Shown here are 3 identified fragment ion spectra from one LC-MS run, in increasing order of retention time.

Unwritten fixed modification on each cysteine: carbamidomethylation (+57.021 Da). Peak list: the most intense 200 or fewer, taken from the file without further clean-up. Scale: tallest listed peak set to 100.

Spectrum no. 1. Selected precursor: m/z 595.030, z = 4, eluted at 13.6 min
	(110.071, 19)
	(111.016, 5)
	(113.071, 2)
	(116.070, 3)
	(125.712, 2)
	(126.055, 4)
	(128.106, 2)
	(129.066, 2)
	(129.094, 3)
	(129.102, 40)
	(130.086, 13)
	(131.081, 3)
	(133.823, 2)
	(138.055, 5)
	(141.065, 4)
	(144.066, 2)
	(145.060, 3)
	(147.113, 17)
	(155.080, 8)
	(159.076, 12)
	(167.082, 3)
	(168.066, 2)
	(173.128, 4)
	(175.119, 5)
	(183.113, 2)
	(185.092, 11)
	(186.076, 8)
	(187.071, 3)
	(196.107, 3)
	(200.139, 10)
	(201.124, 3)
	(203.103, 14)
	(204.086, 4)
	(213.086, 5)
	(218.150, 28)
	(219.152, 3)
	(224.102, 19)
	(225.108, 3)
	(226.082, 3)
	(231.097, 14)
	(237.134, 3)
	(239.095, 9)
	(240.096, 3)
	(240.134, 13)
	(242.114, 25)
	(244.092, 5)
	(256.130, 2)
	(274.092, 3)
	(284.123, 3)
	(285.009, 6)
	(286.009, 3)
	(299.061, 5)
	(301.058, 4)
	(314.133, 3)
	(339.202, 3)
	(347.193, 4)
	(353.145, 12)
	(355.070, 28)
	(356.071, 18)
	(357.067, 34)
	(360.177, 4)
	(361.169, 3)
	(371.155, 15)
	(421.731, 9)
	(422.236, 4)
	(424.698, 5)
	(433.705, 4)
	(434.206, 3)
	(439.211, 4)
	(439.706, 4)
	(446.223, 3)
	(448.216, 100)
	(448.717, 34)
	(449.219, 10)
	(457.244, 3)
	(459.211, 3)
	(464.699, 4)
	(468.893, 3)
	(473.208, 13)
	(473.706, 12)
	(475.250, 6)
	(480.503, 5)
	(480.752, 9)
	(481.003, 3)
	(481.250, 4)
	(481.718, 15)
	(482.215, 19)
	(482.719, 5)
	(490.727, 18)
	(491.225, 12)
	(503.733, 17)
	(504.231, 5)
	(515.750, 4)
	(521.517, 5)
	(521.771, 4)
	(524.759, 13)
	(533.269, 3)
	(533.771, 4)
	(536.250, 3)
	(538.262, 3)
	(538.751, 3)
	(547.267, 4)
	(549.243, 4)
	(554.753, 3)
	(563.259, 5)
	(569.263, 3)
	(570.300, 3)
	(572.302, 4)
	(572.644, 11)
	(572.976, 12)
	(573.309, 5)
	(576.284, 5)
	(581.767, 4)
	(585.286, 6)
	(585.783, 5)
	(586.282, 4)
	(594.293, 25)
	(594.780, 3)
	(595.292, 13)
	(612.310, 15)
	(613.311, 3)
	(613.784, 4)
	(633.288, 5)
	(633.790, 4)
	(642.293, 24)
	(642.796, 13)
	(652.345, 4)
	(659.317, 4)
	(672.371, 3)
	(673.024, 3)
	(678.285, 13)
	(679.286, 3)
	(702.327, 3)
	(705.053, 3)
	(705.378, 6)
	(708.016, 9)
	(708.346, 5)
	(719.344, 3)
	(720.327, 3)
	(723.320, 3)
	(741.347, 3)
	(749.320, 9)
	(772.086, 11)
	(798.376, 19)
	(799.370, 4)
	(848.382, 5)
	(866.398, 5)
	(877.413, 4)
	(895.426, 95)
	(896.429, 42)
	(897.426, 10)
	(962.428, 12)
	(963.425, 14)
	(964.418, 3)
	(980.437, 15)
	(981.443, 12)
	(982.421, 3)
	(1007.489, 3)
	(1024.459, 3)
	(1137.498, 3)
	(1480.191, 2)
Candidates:
1. EKVHENENIGTTEPGEHQEAK isolated at M+1 (prob. 90%)
Explained intensity: 61%; Protein match: SPARC-like protein 1 (SPARCL1, Q14515)
Peaks accounted for: 448.22 y8(2+) | 895.43 y8 | 896.43 y8 M+1 | 129.10 y1-18 | 448.72 y8(2+) M+1 | 218.15 y2 | 642.29 y12(2+) | 798.38 y7 | 482.22 b8-17(2+) | 110.07 Imm-H | 490.73 b8(2+) | 503.73 y9-18(2+) | 147.11 y1 | 612.31 y5 | 980.44 b8 | 481.72 b8-18(2+) | 963.43 b8-17 | 203.10 TT internal | 231.10 TE internal | 678.29 PGEHQE internal | 240.13 b2-18 | 642.80 y12(2+) M+1 | 130.09 y1-17 | 981.44 b8 M+1 | 962.43 b8-18 | 159.08 GT internal | 491.23 b8(2+) M+1 | 185.09 TT-18 internal | 897.43 y8 M+2 | 449.22 y8(2+) M+2 | 200.14 y2-18 | 155.08 PG internal | 475.25 y4 | 866.40 b7 | 633.29 y12-18(2+) | 213.09 TE-18 internal | 563.26 y10(2+) | 482.72 b8-17(2+) M+1 | 424.70 b7-18(2+) | 244.09 EN internal | 848.38 b7-18 | 504.23 y9-18(2+) M+1 | 549.24 PGEHQ internal | 613.78 y11(2+) | 633.79 y12-18(2+) M+1 | 360.18 b6-18(2+) | 547.27 b9(2+) | 877.41 y16(2+) | 347.19 y3 | 141.07 GT-18 internal | 439.21 y8-18(2+) | 433.71 b7(2+) | 439.71 y8-17(2+) | 226.08 EN-18 internal | 1024.46 y9 | 131.08 GT-28 internal | 720.33 b19(3+) | 679.29 PGEHQE internal M+1 | 741.35 y6 | 538.75 b9-17(2+) | 237.13 VH internal | 594.78 p(4+) | 538.26 b9-18(2+) | 219.15 y2 M+1 | 719.34 b6-18 | 613.31 y5 M+1 | 554.75 y10-17(2+) | 457.24 y4-18 | 284.12 EPG internal | 187.07 GE internal | 201.12 y2-17 | 434.21 b7(2+) M+1 | 339.20 b3-18

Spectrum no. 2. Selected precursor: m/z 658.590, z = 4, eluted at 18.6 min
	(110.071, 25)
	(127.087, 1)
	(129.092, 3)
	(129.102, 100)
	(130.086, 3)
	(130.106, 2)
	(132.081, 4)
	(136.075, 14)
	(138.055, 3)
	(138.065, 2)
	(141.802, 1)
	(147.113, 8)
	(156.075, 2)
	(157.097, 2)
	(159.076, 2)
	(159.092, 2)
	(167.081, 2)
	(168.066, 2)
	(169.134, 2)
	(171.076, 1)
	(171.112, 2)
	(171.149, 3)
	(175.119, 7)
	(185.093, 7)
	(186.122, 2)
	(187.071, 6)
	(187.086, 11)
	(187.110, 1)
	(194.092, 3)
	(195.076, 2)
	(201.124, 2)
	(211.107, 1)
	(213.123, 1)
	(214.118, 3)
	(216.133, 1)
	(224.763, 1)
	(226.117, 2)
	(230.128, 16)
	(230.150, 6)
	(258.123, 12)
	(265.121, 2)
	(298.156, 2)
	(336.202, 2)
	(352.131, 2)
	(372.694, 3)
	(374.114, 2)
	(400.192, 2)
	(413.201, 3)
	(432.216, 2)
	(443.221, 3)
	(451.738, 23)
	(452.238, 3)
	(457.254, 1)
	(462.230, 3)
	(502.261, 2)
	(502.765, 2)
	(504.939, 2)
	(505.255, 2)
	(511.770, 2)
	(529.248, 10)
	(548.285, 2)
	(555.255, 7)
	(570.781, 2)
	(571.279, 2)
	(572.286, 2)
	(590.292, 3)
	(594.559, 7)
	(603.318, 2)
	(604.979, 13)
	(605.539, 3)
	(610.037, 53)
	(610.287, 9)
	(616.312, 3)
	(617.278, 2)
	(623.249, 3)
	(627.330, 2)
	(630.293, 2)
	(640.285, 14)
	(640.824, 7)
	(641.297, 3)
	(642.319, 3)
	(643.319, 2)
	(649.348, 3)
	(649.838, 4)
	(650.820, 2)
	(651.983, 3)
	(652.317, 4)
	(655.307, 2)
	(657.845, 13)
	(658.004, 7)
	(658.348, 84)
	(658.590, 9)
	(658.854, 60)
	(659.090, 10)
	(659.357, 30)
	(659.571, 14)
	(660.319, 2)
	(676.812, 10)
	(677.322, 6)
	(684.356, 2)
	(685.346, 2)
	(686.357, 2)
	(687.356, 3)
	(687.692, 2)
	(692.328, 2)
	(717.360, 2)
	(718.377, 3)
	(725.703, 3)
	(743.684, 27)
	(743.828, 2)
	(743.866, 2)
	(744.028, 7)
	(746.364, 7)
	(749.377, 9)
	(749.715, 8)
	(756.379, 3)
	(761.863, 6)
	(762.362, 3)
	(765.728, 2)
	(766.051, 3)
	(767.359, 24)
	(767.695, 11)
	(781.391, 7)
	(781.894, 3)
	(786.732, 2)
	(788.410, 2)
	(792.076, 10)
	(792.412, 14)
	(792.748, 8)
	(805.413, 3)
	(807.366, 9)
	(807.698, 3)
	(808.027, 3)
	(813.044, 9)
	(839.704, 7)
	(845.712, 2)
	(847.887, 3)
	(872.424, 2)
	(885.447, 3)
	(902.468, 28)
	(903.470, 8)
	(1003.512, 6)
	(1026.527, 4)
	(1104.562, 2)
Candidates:
1. AWKADSSPVKAGVETTTPSKQSNNK (prob. 99%)
Explained intensity: 33%
Peaks accounted for: 129.10 y1-18 | 902.47 y8 | 451.74 y8(2+) | 230.13 a2 | 792.41 y23(3+) M+1 | 258.12 b2 | 792.08 y23(3+) | 658.59 p(4+) | 749.38 y22(3+) | 792.75 y23(3+) M+2 | 749.72 y22(3+) M+1 | 903.47 y8 M+1 | 147.11 y1 | 781.39 y15(2+) | 555.26 b5-17 | 1003.51 y9 | 590.29 y5 | 725.70 y21(3+) | 452.24 y8(2+) M+1 | 649.35 b13(2+) | 130.09 y1-17 | 413.20 b8-18(2+) | 805.41 y7 | 781.89 y15(2+) M+1 | 642.32 PSKQSN internal | 443.22 y8-17(2+) | 885.45 y8-17 | 462.23 y4 | 641.30 b6-18 | 718.38 y6 | 687.36 y20(3+) | 603.32 y11(2+) | 717.36 y13(2+) | 687.69 y20(3+) M+1 | 130.11 y1-18 M+1 | 572.29 b5 | 643.32 PSKQSN internal M+1 | 1104.56 y10 | 502.77 y9(2+) M+1 | 502.26 y9(2+) | 159.09 Imm-W | 457.25 b4

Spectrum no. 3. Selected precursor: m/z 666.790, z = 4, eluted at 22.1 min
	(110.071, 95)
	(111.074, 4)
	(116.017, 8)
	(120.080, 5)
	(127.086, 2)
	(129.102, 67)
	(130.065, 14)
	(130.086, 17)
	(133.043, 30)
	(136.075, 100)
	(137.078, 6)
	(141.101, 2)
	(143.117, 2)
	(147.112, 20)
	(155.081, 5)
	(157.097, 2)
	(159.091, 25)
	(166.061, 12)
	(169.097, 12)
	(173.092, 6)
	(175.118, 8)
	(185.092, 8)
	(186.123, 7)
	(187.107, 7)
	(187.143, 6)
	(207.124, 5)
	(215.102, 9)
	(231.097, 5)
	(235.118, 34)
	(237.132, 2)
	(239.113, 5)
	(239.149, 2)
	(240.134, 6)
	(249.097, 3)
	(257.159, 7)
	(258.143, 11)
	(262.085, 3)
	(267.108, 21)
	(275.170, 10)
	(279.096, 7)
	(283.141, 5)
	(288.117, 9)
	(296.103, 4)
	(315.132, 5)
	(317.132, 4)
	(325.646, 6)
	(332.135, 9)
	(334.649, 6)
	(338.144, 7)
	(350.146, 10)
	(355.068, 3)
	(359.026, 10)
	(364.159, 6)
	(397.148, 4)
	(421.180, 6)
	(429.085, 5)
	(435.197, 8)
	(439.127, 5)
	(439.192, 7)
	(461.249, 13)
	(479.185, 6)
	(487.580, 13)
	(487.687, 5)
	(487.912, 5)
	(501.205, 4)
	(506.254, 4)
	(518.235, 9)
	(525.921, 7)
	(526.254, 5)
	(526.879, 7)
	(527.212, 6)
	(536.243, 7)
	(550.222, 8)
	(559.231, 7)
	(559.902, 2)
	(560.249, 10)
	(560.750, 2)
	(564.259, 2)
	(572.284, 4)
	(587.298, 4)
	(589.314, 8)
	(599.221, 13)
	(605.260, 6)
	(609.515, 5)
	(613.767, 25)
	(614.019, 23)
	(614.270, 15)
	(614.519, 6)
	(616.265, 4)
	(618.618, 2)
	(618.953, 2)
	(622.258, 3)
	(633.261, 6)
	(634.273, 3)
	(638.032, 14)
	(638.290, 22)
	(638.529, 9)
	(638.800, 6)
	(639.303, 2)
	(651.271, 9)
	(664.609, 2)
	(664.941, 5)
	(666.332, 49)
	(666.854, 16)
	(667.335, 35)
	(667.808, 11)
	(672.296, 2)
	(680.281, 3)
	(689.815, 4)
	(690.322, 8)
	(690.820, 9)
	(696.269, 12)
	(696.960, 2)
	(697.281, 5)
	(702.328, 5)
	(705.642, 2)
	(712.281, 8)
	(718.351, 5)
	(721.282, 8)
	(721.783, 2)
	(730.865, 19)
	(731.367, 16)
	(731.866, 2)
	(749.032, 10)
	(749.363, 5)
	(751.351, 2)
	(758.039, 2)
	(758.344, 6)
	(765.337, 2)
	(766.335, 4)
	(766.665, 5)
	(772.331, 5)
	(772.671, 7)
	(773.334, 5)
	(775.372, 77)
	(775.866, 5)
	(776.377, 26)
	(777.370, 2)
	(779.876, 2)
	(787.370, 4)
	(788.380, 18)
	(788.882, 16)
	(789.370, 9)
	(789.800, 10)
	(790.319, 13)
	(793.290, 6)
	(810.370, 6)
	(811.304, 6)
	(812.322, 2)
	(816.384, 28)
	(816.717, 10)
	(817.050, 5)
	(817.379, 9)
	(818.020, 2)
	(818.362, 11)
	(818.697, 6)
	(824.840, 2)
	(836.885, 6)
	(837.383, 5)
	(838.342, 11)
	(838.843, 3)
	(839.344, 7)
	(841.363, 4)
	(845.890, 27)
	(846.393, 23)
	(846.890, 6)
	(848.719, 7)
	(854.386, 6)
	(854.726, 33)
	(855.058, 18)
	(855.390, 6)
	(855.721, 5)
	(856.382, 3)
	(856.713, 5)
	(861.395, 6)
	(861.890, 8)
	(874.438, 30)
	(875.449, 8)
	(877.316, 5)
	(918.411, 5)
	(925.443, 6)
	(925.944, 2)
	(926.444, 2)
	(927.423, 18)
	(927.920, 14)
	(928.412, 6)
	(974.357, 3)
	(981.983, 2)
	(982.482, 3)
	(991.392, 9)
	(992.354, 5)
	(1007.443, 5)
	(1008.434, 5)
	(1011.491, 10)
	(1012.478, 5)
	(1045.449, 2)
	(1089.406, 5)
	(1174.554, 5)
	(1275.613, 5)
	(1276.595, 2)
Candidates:
1. DPHEATCYDDGKTYHVGEQWQK (prob. 99%)
Explained intensity: 58%; Protein match: Fibronectin (FN1, P02751)
Peaks accounted for: 136.08 Imm-Y | 110.07 Imm-H | 775.37 y6 | 129.10 y1-18 | 235.12 PH internal | 874.44 y7 | 133.04 Imm-C(cam) | 845.89 y14(2+) | 776.38 y6 M+1 | 613.77 y20(4+) | 159.09 Imm-W | 846.39 y14(2+) M+1 | 614.02 y20(4+) M+1 | 267.11 HE internal | 147.11 y1 | 730.87 y12(2+) | 788.38 y13(2+) | 927.42 y15(2+) | 130.09 y1-17 | 788.88 y13(2+) M+1 | 731.37 y12(2+) M+1 | 614.27 y20(4+) M+2 | 638.03 y21(4+) | 927.92 y15(2+) M+1 | 461.25 y3 | 487.58 y12(3+) | 258.14 y2-17 | 1011.49 y8 | 350.15 b3 | 275.17 y2 | 332.14 b3-18 | 651.27 b6 | 875.45 y7 M+1 | 550.22 b5 | 589.31 y4 | 185.09 a2 | 435.20 PHEA internal | 772.67 y19(3+) M+1 | 279.10 YD internal | 536.24 PHEAT internal | 338.14 HEA internal | 439.19 HEAT internal | 257.16 y2-18 | 525.92 y13(3+) | 186.12 GK internal | 633.26 b6-18 | 614.52 y20(4+) M+3 | 137.08 Imm-Y M+1 | 364.16 PHE internal | 793.29 b7-18 | 758.34 y6-17 | 173.09 AT internal | 846.89 y14(2+) M+2 | 479.19 b4 | 811.30 b7 | 836.89 y14-18(2+) | 487.91 y12(3+) M+1 | 487.69 b8(2+) | 1275.61 y10 | 918.41 y15-18(2+) | 155.08 AT-18 internal | 718.35 y5 | 239.11 HE-28 internal | 1007.44 y16(2+) | 526.25 y13(3+) M+1 | 772.33 y19(3+) | 1174.55 y9 | 439.13 CYD internal | 207.12 PH-28 internal | 837.38 y14-18(2+) M+1 | 572.28 y4-17 | 317.13 b6-18(2+) | 397.15 b7-18(2+) | 111.07 Imm-H M+1 | 501.21 GEQW internal | 506.25 y8(2+) | 974.36 b8 | 262.09 TC internal | 249.10 HE-18 internal | 618.95 y15(3+) M+1 | 157.10 VG internal | 705.64 y17(3+) | 818.02 y20(3+) | 564.26 y14(3+) | 731.87 y12(2+) M+2 | 237.13 HV internal | 618.62 y15(3+)

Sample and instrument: Origin (species): Homo sapiens. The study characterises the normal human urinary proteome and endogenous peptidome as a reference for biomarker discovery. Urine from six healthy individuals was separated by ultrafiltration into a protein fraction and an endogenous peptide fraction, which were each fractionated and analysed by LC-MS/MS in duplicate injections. Sample details: material: urine; clinical group: healthy; extract: protein fraction (ultrafiltration retentate, digested); fraction: fraction 7-9; method: LC-MS/MS, Q Exactive. Peptides were fragmented with HCD.